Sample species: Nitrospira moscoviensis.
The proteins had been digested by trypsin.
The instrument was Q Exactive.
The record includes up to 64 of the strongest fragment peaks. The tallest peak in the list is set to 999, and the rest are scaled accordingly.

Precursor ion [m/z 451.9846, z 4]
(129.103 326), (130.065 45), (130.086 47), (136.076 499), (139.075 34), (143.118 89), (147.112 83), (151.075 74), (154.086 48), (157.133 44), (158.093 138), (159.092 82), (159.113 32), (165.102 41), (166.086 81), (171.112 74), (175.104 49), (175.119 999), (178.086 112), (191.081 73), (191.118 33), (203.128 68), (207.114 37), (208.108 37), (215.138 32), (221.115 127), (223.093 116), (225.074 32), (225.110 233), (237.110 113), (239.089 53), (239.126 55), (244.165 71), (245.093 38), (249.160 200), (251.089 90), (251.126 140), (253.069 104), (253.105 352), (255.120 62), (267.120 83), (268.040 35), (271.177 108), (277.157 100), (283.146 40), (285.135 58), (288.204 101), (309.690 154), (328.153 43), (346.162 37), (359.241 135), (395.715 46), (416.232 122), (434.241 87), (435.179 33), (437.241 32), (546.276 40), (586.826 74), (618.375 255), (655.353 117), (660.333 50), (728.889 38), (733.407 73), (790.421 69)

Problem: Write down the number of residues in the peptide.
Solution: Residues: 15.

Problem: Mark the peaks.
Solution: 175.119 = y1 +R, 288.204 = y2 +L, 359.241 = y3 +A, 660.333 = y6 +EGD, 586.826 = y10^2, 655.353 = y11^2 +H, 437.241 = y11^3, 728.889 = y12^2 +F, 271.177 = y2-17, 158.093 = a2, 136.076 = imm. Y

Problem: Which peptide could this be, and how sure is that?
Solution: NAYFHIRKDEGDALR (confidence 99%)

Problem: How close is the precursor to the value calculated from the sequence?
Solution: Computed m/z 451.9827, giving +4.2 ppm error.

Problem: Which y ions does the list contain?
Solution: y1, y2, y3, y6, y10, y11 and y12.

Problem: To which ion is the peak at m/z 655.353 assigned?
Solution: For m/z 655.353, the assignment is y11^2: the last 11 residues (HIRKDEGDALR), charge 2+.